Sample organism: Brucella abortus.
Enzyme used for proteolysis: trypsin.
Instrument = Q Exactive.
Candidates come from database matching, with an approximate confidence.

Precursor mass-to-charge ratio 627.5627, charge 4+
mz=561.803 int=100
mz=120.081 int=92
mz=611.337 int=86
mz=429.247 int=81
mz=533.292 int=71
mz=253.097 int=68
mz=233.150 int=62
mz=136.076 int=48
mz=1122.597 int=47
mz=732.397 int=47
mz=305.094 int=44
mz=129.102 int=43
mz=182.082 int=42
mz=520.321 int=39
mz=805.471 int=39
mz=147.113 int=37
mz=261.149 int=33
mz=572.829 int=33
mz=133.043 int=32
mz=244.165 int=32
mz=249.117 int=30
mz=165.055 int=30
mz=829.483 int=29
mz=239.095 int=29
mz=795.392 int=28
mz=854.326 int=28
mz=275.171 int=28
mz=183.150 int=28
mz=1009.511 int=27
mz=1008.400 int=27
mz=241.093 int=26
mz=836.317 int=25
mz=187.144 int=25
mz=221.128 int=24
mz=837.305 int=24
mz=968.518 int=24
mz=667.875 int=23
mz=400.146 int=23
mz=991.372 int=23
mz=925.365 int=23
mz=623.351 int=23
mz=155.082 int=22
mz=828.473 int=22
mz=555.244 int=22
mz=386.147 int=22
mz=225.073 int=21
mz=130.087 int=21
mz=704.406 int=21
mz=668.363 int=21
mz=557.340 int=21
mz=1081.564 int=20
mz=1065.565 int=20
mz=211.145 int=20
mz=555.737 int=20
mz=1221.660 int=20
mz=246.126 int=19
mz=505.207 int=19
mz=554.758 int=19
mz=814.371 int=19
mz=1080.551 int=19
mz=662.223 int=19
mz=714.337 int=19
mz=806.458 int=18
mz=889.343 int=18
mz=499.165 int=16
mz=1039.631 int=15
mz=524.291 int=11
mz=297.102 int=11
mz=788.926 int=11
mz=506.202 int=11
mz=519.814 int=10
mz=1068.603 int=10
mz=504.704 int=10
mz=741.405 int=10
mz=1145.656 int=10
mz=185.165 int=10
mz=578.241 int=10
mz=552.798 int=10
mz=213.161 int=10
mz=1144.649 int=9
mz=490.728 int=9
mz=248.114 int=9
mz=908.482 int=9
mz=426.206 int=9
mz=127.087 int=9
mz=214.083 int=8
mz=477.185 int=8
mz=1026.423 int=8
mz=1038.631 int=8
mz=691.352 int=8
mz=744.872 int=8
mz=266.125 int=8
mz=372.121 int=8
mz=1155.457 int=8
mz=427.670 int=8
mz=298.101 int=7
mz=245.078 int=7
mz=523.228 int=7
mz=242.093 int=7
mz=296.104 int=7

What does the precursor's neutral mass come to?
2506.222 Da [(m/z − 1.00728) × 4].

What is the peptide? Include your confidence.
QHEQSEDATFIVGPYTFKPGQK
Match confidence: confident

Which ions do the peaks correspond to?
147.113,y1
275.171,y2
429.247,y4
557.340,y5
704.406,y6
805.471,y7
968.518,y8
1065.565,y9
533.292,y9^2
1122.597,y10
561.803,y10^2
1221.660,y11
611.337,y11^2
667.875,y12^2
741.405,y13^2
266.125,b2
523.228,b4
854.326,b7
427.670,b7^2
925.365,b8
1026.423,b9
129.102,y1-H2O
130.087,y1-NH3
524.291,y9-H2O^2
552.798,y10-H2O^2
732.397,y13-H2O^2
248.114,b2-H2O
505.207,b4-H2O
506.202,b4-NH3
836.317,b7-H2O
837.305,b7-NH3
1008.400,b9-H2O
504.704,b9-H2O^2
1155.457,b10-H2O
578.241,b10-H2O^2
127.087,internal GP-CO
155.082,internal GP
185.165,internal IV-CO
213.161,internal IV
245.078,internal ED
120.081,immonium F
136.076,immonium Y

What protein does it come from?
DNA-binding response regulator (BruAb1_1981, Q57AP9), residues 122 to 143.